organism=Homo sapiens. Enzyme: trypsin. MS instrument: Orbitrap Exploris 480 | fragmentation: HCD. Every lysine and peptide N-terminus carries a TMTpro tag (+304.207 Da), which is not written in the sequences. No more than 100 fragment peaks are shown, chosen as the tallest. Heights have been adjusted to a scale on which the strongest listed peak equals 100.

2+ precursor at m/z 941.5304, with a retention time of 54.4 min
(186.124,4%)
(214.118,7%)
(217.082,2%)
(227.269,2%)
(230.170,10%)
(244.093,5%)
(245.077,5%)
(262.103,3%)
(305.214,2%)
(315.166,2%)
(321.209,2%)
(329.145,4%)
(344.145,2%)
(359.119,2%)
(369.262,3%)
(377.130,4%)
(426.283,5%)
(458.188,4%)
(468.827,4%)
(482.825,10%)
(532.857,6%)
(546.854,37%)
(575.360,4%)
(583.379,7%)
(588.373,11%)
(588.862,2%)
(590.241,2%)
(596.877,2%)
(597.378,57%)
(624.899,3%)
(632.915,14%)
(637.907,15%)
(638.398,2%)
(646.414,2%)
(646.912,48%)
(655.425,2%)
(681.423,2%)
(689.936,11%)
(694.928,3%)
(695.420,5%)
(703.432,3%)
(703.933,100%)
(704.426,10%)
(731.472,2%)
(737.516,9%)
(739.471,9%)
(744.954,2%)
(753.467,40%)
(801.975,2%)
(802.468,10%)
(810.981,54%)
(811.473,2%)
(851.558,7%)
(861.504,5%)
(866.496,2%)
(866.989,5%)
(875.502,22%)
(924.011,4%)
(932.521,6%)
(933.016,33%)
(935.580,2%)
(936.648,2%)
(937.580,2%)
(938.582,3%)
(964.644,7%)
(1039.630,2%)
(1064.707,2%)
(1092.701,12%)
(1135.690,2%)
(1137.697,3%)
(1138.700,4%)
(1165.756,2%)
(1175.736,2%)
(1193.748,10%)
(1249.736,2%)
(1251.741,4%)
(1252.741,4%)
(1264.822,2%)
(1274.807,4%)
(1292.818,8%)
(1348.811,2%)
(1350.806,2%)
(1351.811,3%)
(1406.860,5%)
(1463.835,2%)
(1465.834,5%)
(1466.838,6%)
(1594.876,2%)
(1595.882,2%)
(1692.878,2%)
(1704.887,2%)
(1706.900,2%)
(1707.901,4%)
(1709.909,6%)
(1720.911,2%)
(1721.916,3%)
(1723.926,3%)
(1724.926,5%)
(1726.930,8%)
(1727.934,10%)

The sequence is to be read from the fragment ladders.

Since the precursor at m/z 941.5304 has charge 2+, its neutral mass is 1881.046 Da.

Reading from the C-terminal end, the y series starts at water plus a proton (19.018):
y2 262.103: +243.085 = maybe D + Q, or E + N, or G + W; order not shown
y3 377.130: +115.027 = D
y5 590.241: +213.111 = maybe G + R, or N + V; order not shown
Gap between the last y ion and the whole peptide (MH+): 1291.81 = a stretch of undetermined residues

b ions, from the N-terminus, starting at a proton (1.007):
b1 737.516: +736.509 = K(+304.21) with the terminal +304.21
b2 851.558: +114.042 = N
b3 964.644: +113.086 = L/I
b4 1092.701: +128.057 = Q
b5 1193.748: +101.047 = T
b6 1292.818: +99.070 = V
b7 1406.860: +114.042 = N

Between the cleavages of b 1406.860 and y 377.130, by the precursor mass: 99.07 = V

Result: KNLQTVNVD<gap 243.085>, incomplete where a mass is shown. I and L are not distinguished.

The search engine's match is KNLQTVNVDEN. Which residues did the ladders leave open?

243.085 Da is EN, whose residues add up to 243.086.
Total: 1881.045 Da calculated, 1881.046 Da from the precursor.

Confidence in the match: 99%
Assignments:
- y2+ +EN, 262.103
- y3+ +D, 377.130
- y5+ +NV, 590.241
- b1+ +K, 737.516
- b2+ +N, 851.558
- b3+ +L, 964.644
- b4+ +Q, 1092.701
- b5+ +T, 1193.748
- b5++, 597.378
- b6+ +V, 1292.818
- b6++, 646.912
- b7+ +N, 1406.860
- b7++, 703.933
- b8++ +V, 753.467
- b9++ +D, 810.981
- b10++ +E, 875.502
- y2-H2O+, 244.093
- y2-NH3+, 245.077
- y3-H2O+, 359.119
- y4-H2O+, 458.188
- b5-H2O+, 1175.736
- b5-H2O++, 588.373
- b5-NH3++, 588.862
- b6-H2O+, 1274.807
- b6-H2O++, 637.907
- b6-NH3++, 638.398
- b7-H2O++, 694.928
- b7-NH3++, 695.420
- b8-NH3++, 744.954
- b9-H2O++, 801.975
- b9-NH3++, 802.468
- b10-H2O++, 866.496
- b10-NH3++, 866.989
- a3+, 936.648
- a4+, 1064.707
- a5+, 1165.756
- a6+, 1264.822
- prec-H2O++, 932.521
- prec-NH3++, 933.016
- VN-CO internal, 186.124
- VN internal, 214.118
- TVN internal, 315.166
- NVD internal, 329.145
- VDE internal, 344.145
- cleaved tag, 305.214